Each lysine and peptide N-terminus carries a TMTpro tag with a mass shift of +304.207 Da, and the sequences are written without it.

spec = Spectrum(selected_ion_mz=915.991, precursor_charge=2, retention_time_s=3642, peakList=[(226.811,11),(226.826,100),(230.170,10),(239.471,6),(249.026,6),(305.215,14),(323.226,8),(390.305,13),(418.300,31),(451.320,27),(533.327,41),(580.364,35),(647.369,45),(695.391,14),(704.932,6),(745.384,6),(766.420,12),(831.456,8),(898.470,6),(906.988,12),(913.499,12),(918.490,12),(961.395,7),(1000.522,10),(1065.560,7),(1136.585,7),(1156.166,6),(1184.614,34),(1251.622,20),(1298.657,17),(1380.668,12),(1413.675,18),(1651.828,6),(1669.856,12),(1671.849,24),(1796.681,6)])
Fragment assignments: y1+ at 451.320 | y2+ at 580.364 | y3+ at 695.391 | y4+ at 766.420 | y5+ at 913.499 | y6+ at 1000.522 | y8+ at 1184.614 | y9+ at 1298.657 | y10+ at 1413.675 | b1+ at 418.300 | b2+ at 533.327 | b3+ at 647.369 | b5+ at 831.456 | b6+ at 918.490 | b7+ at 1065.560 | b8+ at 1136.585 | b9+ at 1251.622 | b10+ at 1380.668 | a1+ at 390.305 | parent-H2O++ at 906.988 | whole tag at 305.215
Proposed peptides:
* IDNPSSFADEK [very high, 99%]
Modified residues: only the fixed ones
Elemental formula: C68[13C]14H129N15[15N]4O27
Theoretical neutral mass: 1829.9656 Da
Share of listed intensity explained: 65%
Bond coverage: 9 of 10
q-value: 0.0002
Precursor neutral mass: 1829.967 Da
Residues whose order the peaks leave open: P4-S5

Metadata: Sample organism: Bdellovibrio bacteriovorus HD100. Cell pellets boiled in SDS/DTT, SP3 cleanup, trypsin digestion, TMTpro 18-plex labelling with pooled reference, high-pH reversed-phase prefractionation into 9 pools, nano-LC C18 DDA on Orbitrap with HCD. Experimental condition: strain: HD100 and K-12 MG1655; material: cell pellet; genotype: wild type; medium: Ca/HEPES buffer. Digestion: trypsin. Mass spectrometer: Orbitrap Fusion Lumos.